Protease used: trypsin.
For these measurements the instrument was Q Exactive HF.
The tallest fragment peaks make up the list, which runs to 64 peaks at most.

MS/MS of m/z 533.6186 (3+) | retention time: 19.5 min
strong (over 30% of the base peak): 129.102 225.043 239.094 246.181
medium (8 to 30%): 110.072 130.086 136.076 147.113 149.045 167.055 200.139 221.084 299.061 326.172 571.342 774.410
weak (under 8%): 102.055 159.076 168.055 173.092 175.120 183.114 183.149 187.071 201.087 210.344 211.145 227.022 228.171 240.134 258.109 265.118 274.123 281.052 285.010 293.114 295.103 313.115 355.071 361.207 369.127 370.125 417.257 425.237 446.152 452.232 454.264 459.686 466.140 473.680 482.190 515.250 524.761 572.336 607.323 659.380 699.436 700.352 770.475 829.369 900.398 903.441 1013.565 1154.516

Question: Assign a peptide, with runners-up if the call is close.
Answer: AKGEAENEAKPIDVK
Confidence in the match: confident
Lower-ranked matches: none found

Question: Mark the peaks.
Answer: Imm-E (102.055) | y1-H2O (129.102) | y1-NH3 (130.086) | y1 (147.113) | b2-NH3 (183.114) | b2 (200.139) | y2-H2O (228.171) | b3-NH3 (240.134) | y2 (246.181) | int(GEA) (258.109) | int(PID) (326.172) | y3 (361.207) | int(PIDV) (425.237) | int(KPID) (454.264) | y5 (571.342) | y11++ (607.323) | y6 (699.436) | y13++ (700.352) | y7 (770.475) | b8 (829.369) | b9 (900.398) | y9 (1013.565)

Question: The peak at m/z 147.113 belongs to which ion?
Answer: m/z 147.113 corresponds to y1, i.e. the last residue (K), charge 1+.